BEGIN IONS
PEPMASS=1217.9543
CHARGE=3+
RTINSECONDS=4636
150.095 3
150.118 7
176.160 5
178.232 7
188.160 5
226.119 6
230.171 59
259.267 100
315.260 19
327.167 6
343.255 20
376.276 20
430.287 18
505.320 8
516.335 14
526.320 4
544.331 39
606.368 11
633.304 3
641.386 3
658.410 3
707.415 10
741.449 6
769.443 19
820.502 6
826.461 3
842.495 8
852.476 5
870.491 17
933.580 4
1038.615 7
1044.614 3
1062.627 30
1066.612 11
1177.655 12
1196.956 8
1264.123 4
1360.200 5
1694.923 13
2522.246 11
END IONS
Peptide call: (+229.16)-ISNPQTPVPTTSEM(+15.99)NDRDFVN(+0.98)ELLTTEK(+229.16)
Reliability: firm, 98%
Elemental formula: C151[13C]8H257N37[15N]2O56S
Mass error: +0.5 ppm
Share of listed intensity explained: 72%
Backbone bonds with an ion: 16 of 27
Protein match: Uncharacterized protein YusN (yusN, O32180)
Taxon: Bacillus subtilis
Observed mass: 3650.841 Da
Stretches of unproven order: P7-V8, P9-D16, R17-V20
Peak labels: {"intact tag": 230.17, "b3+": 544.33, "y7+": 1062.63, "b1+": 343.26, "y1+": 376.28, "a1+": 315.26, "b5+": 769.44, "b2+": 430.29, "b6+": 870.49, "a3+": 516.34, "y12+": 1694.92, "y8+": 1177.66, "y3+": 606.37, "b8+": 1066.61, "y20-CH4SO+": 2522.25, "y4+": 707.42, "y2+": 505.32, "a6+": 842.50, "a8+": 1038.62, "int. PQ": 226.12, "a5+": 741.45, "int. PQT": 327.17, "y5+": 820.50, "b6-H2O+": 852.48, "b3-H2O+": 526.32, "y6+": 933.58, "y7-H2O+": 1044.61, "b4+": 641.39}

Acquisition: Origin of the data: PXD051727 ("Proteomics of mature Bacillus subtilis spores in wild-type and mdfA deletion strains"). The analysed material came from Bacillus subtilis PY79. Sample details: strain: PY79; material: mature spores; extract: high pH reversed-phase peptide fraction; fraction: 3. Protein digestion was performed with trypsin. Acquired on Orbitrap Fusion.